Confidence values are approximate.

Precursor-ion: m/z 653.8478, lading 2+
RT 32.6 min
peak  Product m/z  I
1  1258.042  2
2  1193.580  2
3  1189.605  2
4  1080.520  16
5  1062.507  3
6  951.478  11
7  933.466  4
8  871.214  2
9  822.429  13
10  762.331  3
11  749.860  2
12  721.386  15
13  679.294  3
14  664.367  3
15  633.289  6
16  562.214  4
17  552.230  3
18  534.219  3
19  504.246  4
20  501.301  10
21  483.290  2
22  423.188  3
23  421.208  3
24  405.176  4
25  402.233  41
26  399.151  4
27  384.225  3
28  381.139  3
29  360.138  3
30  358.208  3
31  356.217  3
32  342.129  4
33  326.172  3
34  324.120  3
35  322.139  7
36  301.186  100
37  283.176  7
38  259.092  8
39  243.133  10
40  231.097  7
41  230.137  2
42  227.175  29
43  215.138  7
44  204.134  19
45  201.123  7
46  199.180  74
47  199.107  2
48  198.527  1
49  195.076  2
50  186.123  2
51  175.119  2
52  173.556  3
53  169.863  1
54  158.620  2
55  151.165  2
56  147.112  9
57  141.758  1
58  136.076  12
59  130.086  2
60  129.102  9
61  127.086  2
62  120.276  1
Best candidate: LLEETGYVTPGK - 99%
Formula: C59H95N13O20
Calculated mass: 1305.6816 Da
Precursor error: -0.4 ppm
Share of listed intensity explained: 85%
Backbone bonds with an ion: 10 of 11
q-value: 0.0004
Neutral mass: 1305.681 Da
Order taken from the database: none
Matched peaks: y1-H2O (129.102), y1-NH3 (130.086), Imm-Y (136.076), y1 (147.112), y2-H2O (186.123), int. TP (199.107), a2 (199.180), int. VT (201.123), y2 (204.134), int. LE-CO (215.138), b2 (227.175), int. ET (231.097), int. LE (243.133), int. EE (259.092), y3-H2O (283.176), y3 (301.186), int. TGY (322.139), int. EET-H2O (342.129), b3 (356.217), int. EET (360.138), y4-H2O (384.225), y4 (402.233), int. TGYV (421.208), y5-H2O (483.290), y5 (501.301), y6 (664.367), y7 (721.386), y8 (822.429), y9-H2O (933.466), y9 (951.478), y10-H2O (1062.507), y10 (1080.520)

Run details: Protease: trypsin. The mass spectrometer was Orbitrap Fusion.